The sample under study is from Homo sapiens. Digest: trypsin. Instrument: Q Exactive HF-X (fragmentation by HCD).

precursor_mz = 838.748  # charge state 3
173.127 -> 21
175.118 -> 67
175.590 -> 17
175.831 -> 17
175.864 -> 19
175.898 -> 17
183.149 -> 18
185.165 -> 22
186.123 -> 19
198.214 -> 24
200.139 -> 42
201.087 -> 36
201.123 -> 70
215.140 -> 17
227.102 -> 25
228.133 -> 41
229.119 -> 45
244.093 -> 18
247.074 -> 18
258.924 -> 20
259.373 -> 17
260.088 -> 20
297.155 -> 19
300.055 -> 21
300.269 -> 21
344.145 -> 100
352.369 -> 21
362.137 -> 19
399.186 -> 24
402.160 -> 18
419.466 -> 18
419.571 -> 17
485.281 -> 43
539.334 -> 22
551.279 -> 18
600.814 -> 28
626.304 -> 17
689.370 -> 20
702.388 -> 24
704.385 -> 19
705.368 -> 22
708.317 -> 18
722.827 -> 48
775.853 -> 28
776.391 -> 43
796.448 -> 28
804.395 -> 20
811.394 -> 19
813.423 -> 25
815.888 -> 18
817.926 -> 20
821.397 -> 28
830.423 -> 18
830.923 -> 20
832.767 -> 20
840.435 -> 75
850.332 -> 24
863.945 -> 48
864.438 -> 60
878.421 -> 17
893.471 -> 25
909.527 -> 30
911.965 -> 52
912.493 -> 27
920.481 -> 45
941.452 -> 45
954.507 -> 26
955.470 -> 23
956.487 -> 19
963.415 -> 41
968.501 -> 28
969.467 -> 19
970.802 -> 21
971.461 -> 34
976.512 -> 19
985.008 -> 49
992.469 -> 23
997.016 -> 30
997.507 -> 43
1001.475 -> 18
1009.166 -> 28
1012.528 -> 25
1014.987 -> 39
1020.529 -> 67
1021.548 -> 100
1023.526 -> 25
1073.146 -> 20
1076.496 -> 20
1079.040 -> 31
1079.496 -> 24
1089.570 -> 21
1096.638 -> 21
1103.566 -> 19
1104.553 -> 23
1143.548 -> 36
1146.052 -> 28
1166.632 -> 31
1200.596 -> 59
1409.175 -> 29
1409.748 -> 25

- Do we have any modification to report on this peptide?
  Nope.

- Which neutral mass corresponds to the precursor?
  2513.222 Da, which is the difference m/z − 1.00728 multiplied by 3.

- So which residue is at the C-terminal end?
  That is arginine (R).

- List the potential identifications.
  VEDMAELTCLNEASVLHNLKER, 99%

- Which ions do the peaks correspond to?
  175.118 (y1+), 201.123 (a2+), 229.119 (b2+), 344.145 (b3+), 402.160 (int. NEAS), 705.368 (y12++), 796.448 (y6+), 813.423 (y14++), 863.945 (y15++), 909.527 (y7+), 911.965 (y16-NH3++), 920.481 (y16++), 985.008 (y17++), 1020.529 (y18++), 1143.548 (y20++), 1409.748 (y12+)

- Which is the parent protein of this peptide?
  Myosin-9 (MYH9, P35579), residues 83 to 104.

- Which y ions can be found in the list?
  y1, y6, y7, y12, y14, y15, y16, y17, y18 and y20.

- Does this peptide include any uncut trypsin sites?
  The enzyme failed to cut after K20, giving a count of 1.

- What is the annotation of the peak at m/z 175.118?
  The peak at m/z 175.118 comes from y1+, that is, the last residue (R), charge 1+.